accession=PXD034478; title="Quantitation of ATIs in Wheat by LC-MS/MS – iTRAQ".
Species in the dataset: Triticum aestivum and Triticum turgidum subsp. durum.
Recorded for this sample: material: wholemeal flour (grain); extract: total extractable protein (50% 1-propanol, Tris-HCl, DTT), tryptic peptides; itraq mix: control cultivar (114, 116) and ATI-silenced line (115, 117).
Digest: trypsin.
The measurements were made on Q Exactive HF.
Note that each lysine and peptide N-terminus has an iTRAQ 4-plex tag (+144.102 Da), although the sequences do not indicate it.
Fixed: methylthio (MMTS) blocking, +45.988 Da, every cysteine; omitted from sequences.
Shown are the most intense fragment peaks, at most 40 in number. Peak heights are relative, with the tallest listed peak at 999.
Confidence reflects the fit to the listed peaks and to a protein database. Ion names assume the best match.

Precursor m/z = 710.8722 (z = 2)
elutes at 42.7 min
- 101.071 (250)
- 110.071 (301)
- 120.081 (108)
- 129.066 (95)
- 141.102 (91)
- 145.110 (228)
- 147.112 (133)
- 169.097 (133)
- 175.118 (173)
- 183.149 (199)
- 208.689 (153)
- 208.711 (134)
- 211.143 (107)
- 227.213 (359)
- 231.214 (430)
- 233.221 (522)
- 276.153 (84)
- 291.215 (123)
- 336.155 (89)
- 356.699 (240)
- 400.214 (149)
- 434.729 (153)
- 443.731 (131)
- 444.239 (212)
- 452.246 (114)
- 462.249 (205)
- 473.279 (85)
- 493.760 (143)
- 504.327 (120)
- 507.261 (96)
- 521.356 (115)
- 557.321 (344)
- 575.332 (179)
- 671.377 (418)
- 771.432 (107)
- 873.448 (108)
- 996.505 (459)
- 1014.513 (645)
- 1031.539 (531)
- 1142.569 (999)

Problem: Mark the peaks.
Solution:
462.25  b3 +MVS
575.33  b4 +I
356.70  b5++ +H
400.21  b6++ +S
443.73  b7++ +S
1014.51  b8 +Q
1142.57  b9 +Q
444.24  b3-H2O
557.32  b4-H2O
434.73  b7-H2O++
996.51  b8-H2O
101.07  Imm-Q
110.07  Imm-H
120.08  Imm-F
145.11  whole tag

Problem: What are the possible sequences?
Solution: MVSIHSSQQIF (99%)

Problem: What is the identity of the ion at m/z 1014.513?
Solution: Ion b8 is the peak at m/z 1014.513: the first 8 residues (MVSIHSSQ), charge 1+.